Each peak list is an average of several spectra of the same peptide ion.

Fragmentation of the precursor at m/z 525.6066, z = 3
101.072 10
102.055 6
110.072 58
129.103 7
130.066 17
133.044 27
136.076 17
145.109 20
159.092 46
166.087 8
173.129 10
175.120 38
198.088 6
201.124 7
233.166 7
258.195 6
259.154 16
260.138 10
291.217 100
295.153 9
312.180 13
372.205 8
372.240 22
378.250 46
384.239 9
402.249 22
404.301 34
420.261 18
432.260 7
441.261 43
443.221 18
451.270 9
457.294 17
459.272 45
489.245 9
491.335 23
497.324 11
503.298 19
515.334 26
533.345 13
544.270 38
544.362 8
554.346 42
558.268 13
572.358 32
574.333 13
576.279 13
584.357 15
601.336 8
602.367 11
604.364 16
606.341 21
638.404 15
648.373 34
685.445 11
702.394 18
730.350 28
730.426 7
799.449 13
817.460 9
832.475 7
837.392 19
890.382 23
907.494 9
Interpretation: [iTRAQ4plex]-NISIIC[Carbamidomethyl]WTMHR
Estimated probability: 99%
Molecular formula: C66[13C]3H111N20[15N]O17S2 | Calculated monoisotopic mass: 1573.7979 Da | Explained intensity: 43% | Residues the ladder does not order: none
Annotated peaks: 175.12 is y1, 312.18 is y2, 443.22 is y3, 544.27 is y4, 730.35 is y5, 890.38 is y6, 259.15 is b1, 372.24 is b2, 459.27 is b3, 572.36 is b4, 685.45 is b5, 295.15 is y2-17, 441.26 is b3-18, 554.35 is b4-18, 544.36 is a4, 110.07 is imm H, 133.04 is imm C(cam), 159.09 is imm W, 145.11 is tag ion

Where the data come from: Source organism: Plasmodium falciparum. Spectra were acquired by HCD fragmentation.